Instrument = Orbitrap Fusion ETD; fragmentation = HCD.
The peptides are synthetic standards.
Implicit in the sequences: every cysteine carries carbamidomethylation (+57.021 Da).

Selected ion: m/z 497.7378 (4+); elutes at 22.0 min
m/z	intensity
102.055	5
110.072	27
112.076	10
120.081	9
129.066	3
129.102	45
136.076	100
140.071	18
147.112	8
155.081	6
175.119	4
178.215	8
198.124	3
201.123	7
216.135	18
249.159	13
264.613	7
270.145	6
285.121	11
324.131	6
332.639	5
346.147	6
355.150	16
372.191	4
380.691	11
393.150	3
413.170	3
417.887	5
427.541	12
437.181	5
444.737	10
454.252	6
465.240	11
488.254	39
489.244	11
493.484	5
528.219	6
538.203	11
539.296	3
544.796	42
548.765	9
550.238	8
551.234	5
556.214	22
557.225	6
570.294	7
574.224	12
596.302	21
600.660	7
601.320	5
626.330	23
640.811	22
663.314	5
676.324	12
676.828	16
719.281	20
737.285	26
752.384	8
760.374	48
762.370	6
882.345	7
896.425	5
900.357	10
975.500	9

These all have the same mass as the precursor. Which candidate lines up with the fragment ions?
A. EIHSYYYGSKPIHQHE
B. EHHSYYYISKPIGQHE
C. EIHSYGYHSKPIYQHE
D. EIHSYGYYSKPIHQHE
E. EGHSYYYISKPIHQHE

Answer: E
Match counts for b and y ions: 9 for A, 3 for B, 2 for C, 9 for D and 15 for E.

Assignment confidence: 99%
Peak labels: a1 (102.055); imm H (110.072); imm Y (136.076); int SK-H2O (198.124); int IS (201.123); int SK (216.135); y2 (285.121); b3 (324.131); y6++ (380.691); b4-H2O (393.150); y10+++ (417.887); y7++ (444.737); y8++ (488.254); prec-NH3++++ (493.484); y9++ (544.796); y4 (550.238); y4 M+1 (551.234); b5-H2O (556.214); b5-H2O M+1 (557.225); b5 (574.224); y10++ (626.330); y5 (663.314); b6-H2O (719.281); b6 (737.285); y6 (760.374); b7-H2O (882.345); b7 (900.357); y8 (975.500)